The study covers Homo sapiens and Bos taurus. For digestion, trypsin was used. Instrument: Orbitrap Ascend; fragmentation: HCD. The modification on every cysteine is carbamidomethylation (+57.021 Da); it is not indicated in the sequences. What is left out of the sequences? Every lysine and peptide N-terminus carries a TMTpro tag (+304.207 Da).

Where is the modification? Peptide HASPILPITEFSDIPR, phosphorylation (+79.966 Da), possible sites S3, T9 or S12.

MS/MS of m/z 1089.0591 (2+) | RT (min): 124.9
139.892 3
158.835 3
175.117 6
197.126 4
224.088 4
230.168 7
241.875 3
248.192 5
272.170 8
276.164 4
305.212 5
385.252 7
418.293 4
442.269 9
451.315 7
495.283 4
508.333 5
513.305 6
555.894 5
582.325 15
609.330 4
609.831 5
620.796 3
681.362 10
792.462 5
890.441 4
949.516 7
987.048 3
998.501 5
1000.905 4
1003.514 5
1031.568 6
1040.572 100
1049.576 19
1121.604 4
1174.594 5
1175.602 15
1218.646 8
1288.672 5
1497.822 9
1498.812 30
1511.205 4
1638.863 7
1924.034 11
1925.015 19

The site is S3, that is, HAS(ph)PILPITEFSDIPR. Supporting ion data: b6 at 1003.514, y10 at 1174.594 and y13 at 1497.822. Fit: S3, not T9. Fits S3, not S12: b6 at 1003.514, y10 at 1174.594 and y13 at 1497.822.

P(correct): 99%
Ion assignments: 175.12 (y1), 272.17 (y2), 305.21 (whole tag), 385.25 (y3), 442.27 (b1), 513.31 (b2), 582.33 (b3-H3PO4), 792.46 (b5-H3PO4), 890.44 (b5), 1003.51 (b6), 1174.59 (y10), 1497.82 (y13)